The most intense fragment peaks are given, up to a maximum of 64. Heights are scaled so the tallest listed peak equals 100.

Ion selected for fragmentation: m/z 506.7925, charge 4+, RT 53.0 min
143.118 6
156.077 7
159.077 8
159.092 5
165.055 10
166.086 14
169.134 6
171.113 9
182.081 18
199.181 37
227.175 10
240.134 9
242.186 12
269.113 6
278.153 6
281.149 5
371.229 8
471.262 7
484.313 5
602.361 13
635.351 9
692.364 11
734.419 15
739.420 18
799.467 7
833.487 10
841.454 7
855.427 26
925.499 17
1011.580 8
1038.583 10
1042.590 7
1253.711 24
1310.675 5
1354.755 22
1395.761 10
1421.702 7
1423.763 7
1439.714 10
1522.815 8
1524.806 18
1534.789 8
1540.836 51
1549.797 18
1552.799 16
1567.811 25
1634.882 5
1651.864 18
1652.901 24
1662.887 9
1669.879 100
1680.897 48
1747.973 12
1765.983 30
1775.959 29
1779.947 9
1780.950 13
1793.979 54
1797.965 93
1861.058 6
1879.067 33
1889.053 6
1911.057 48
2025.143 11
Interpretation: ILKEWTSKLWHRQSIV
Assignment confidence: 0.99
PTMs: none; Calculated monoisotopic mass: 2023.1367 Da; Precursor error: +2.1 ppm; Share of listed intensity explained: 57%; Organism: Homo sapiens; Observed mass: 2023.141 Da; Stretches of unproven order: S7-K8, R12-S14, I15-V16
Explained peaks:
143.118 6 unassigned
156.077 7 unassigned
159.077 8 unassigned
159.092 5 Imm-W
165.055 10 unassigned
166.086 14 unassigned
169.134 6 b(3)-H2O(2+)
171.113 9 unassigned
182.081 18 unassigned
199.181 37 a(2)
227.175 10 b(2)
240.134 9 unassigned
242.186 12 int LK
269.113 6 unassigned
278.153 6 unassigned
281.149 5 unassigned
371.229 8 int LKE
471.262 7 unassigned
484.313 5 b(4)
602.361 13 y(5)
635.351 9 unassigned
692.364 11 unassigned
734.419 15 unassigned
739.420 18 y(6)
799.467 7 unassigned
833.487 10 unassigned
841.454 7 unassigned
855.427 26 unassigned
925.499 17 y(7)
1011.580 8 unassigned
1038.583 10 y(8)
1042.590 7 unassigned
1253.711 24 y(10)
1310.675 5 unassigned
1354.755 22 y(11)
1395.761 10 unassigned
1421.702 7 unassigned
1423.763 7 unassigned
1439.714 10 unassigned
1522.815 8 y(12)-H2O
1524.806 18 unassigned
1534.789 8 unassigned
1540.836 51 y(12)
1549.797 18 unassigned
1552.799 16 unassigned
1567.811 25 unassigned
1634.882 5 unassigned
1651.864 18 y(13)-H2O
1652.901 24 unassigned
1662.887 9 unassigned
1669.879 100 y(13)
1680.897 48 unassigned
1747.973 12 unassigned
1765.983 30 a(14)
1775.959 29 b(14)-H2O
1779.947 9 unassigned
1780.950 13 y(14)-NH3
1793.979 54 b(14)
1797.965 93 y(14)
1861.058 6 unassigned
1879.067 33 unassigned
1889.053 6 b(15)-H2O
1911.057 48 y(15)
2025.143 11 unassigned

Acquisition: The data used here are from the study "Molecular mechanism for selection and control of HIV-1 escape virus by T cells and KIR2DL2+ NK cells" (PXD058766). Species listed for the study: Homo sapiens and Human immunodeficiency virus 1. Conditions of this sample: strain: CD4.221-C*12:02; material: B lymphoblastoid cells; treatment: HIV-1 NL4-3 PolV472A infection; genotype: virus Pol V472A mutant; time: 3 days post infection; extract: HLA class I peptides (W6/32 immunoprecipitation); fraction: even fraction pool. Enzyme field: none; sample not digested. For these measurements the instrument was Q Exactive HF.